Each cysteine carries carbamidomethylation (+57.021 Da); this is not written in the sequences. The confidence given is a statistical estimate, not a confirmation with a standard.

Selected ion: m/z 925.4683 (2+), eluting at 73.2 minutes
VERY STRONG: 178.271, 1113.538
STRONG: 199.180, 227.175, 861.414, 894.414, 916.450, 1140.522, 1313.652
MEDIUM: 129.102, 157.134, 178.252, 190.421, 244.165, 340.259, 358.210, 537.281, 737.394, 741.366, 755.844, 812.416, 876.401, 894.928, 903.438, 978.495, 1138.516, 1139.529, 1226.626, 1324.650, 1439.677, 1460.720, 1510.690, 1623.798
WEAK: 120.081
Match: FNKFSLPSEAFYMIR, strong
Mods: none
Chemical formula: C88H128N20O22S
Calculated mass: 1848.9233 Da
Explained intensity: 23%
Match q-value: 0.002
From protein: Inositol oxygenase (Miox, Q9QXN5)
Residues: 204-218
Organism: Mus musculus
Order taken from the database: F1-K3, P7-R15
Ions assigned: 1113.538 -> y9 | 1226.626 -> y10 | 1313.652 -> y11 | 1460.720 -> y12 | 537.281 -> b4 | 737.394 -> b6 | 120.081 -> immonium F

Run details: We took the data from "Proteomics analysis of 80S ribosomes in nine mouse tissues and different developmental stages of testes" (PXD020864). The analysed material came from Mus musculus. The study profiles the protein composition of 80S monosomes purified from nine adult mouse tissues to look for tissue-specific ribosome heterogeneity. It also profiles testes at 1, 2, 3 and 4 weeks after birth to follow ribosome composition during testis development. Digestion enzyme: trypsin. MS/MS on Orbitrap Fusion Lumos, fragmentation by HCD.